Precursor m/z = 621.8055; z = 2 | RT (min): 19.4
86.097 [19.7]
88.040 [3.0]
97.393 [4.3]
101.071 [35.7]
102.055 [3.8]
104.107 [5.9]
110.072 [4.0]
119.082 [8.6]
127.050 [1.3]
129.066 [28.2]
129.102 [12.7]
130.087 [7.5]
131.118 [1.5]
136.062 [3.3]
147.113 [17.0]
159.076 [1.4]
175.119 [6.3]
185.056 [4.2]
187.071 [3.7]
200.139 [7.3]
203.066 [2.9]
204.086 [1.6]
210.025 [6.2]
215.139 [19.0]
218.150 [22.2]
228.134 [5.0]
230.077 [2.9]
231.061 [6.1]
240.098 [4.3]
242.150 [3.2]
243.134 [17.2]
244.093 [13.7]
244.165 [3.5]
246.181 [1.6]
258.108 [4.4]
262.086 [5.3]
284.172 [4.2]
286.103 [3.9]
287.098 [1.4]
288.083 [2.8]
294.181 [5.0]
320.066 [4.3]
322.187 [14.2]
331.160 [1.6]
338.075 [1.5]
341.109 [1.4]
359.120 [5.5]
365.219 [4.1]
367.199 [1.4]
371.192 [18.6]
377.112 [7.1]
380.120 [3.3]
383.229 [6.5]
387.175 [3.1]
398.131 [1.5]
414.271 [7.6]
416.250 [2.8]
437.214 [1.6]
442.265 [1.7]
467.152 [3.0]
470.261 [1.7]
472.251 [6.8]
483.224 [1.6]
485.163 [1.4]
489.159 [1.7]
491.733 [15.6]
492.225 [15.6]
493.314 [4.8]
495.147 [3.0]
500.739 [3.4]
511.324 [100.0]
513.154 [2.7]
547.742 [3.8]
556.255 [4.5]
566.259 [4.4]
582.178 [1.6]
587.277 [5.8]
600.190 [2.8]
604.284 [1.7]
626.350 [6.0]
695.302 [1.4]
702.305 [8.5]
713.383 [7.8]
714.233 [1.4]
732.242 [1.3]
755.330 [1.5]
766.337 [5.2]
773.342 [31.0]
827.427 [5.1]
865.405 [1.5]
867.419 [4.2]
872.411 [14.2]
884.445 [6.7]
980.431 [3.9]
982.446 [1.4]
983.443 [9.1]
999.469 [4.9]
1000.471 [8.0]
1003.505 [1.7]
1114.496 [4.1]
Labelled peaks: y1 +K = 147.11, y2 +H = 284.17, y4 +TS = 472.25, y5 +D = 587.28, y6 +D = 702.31, y7 +A = 773.34, y7^2 = 387.18, y9 +QV = 1000.47, y9^2 = 500.74, b2 +LE = 243.13, b3 +Q = 371.19, b4 +V = 470.26, y1-H2O = 129.10, y1-NH3 = 130.09, y7-H2O = 755.33, y9-NH3 = 983.44, y9-H2O^2 = 491.73, y9-NH3^2 = 492.23, y10-H2O^2 = 556.26, a2 = 215.14, a4 = 442.27, imm L/I = 86.10, imm D = 88.04, imm Q = 101.07, imm E = 102.06, imm H = 110.07
Ranking: {"LEQVADDTSHK": 0.90}
Modified residues: none; Molecular formula: C51H83N15O21; Monoisotopic mass: 1241.5888 Da; Error: +6.2 ppm; Backbone bonds with an ion: 8 of 10; Taxon: Porites lobata; Neutral mass: 1241.596 Da; Order not shown by the fragments: L1-E2, T8-S9

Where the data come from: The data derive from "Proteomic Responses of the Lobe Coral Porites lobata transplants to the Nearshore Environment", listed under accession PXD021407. Organism of origin: Porites lobata. Conditions of this sample: material: coral fragment; extract: host S9 post-mitochondrial protein fraction, tryptic digest. Proteins were cut into peptides with trypsin. Mass spectrometer: Q Exactive. Fragmentation method: HCD.